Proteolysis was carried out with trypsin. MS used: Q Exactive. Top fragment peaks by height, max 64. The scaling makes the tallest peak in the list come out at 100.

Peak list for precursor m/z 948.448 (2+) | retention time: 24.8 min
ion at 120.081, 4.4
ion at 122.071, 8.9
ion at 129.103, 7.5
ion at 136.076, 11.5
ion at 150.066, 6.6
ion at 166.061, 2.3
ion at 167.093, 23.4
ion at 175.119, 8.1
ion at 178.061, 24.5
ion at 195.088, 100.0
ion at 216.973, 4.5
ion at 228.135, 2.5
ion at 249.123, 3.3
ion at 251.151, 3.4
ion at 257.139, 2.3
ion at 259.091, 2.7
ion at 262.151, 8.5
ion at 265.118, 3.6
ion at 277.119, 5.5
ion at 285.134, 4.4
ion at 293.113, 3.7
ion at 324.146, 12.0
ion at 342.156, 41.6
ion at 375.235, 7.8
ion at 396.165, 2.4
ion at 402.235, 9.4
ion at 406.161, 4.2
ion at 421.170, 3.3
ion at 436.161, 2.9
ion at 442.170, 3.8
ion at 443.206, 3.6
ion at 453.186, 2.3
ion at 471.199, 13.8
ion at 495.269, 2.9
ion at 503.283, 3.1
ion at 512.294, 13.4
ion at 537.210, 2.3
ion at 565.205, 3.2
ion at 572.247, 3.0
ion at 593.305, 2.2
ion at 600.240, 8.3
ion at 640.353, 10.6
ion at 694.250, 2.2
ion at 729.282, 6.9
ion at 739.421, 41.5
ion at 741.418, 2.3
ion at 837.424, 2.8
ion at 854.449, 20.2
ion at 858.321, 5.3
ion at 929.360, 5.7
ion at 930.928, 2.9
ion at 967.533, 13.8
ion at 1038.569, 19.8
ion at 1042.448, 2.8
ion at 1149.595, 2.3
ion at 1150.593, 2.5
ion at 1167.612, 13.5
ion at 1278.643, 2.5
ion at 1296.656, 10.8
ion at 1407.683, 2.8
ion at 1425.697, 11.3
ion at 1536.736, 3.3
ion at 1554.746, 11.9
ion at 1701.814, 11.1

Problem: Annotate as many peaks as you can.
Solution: y1 175.119, y2 262.151, y3 375.235, y4 512.294, y5 640.353, y6 739.421, y7 854.449, y8 967.533, y9 1038.569, y10 1167.612, y11 1296.656, y12 1425.697, y13 1554.746, y14 1701.814, b2 195.088, b3 342.156, b4 471.199, b5 600.240, b6 729.282, b7 858.321, b8 929.360, b9 1042.448, y4-NH3 495.269, y7-NH3 837.424, y10-H2O 1149.595, y10-NH3 1150.593, y11-H2O 1278.643, y12-H2O 1407.683, y13-H2O 1536.736, b3-H2O 324.146, b4-H2O 453.186, a2 167.093, a4 443.206, a5 572.247, internal-VQ 228.135, internal-FE-CO 249.123, internal-HL 251.151, internal-HF-CO 257.139, internal-EE 259.091, internal-FE 277.119, internal-HF 285.134, internal-FEE 406.161, immonium F 120.081

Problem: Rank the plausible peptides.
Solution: GHFEEEEAIDVQHLSR (0.99)

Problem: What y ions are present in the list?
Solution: y1, y2, y3, y4, y5, y6, y7, y8, y9, y10, y11, y12, y13 and y14.

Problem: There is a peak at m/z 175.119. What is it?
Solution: The peak at m/z 175.119 belongs to y1, i.e. the last residue (R), charge 1+.